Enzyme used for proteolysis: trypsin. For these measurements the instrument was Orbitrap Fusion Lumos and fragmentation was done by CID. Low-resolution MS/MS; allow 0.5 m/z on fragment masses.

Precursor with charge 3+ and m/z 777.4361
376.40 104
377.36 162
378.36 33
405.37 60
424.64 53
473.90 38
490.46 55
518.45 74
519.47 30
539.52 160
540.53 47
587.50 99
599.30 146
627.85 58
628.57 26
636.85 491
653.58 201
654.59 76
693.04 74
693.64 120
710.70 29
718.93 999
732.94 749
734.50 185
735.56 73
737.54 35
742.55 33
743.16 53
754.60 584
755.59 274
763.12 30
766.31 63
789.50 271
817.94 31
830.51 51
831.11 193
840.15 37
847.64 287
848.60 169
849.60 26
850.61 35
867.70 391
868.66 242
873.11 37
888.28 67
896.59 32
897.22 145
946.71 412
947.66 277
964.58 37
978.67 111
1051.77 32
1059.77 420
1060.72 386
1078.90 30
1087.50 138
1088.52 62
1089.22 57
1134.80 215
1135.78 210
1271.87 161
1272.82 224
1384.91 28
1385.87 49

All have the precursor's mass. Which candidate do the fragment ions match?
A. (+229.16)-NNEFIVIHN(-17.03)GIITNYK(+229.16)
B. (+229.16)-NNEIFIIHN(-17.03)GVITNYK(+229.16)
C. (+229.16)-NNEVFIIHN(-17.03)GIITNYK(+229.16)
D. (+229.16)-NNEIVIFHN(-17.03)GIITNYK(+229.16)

A - (+229.16)-NNEFIVIHN(-17.03)GIITNYK(+229.16).

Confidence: 85%
Identified fragments: 376.40 y1+ | 539.52 y2+ | 540.53 y2+ 13C | 587.50 b3+ | 599.30 b8++ | 636.85 y9++ | 653.58 y3+ | 654.59 y3+ 13C | 693.04 y10++ | 734.50 b4+ | 735.56 b4+ 13C | 737.54 y4-NH3+ | 742.55 y11++ | 754.60 y4+ | 755.59 y4+ 13C | 847.64 b5+ | 848.60 b5+ 13C | 850.61 y5-NH3+ | 867.70 y5+ | 868.66 y5+ 13C | 896.59 b14++ | 946.71 b6+ | 947.66 b6+ 13C | 1059.77 b7+ | 1134.80 y8+ | 1271.87 y9+ | 1384.91 y10+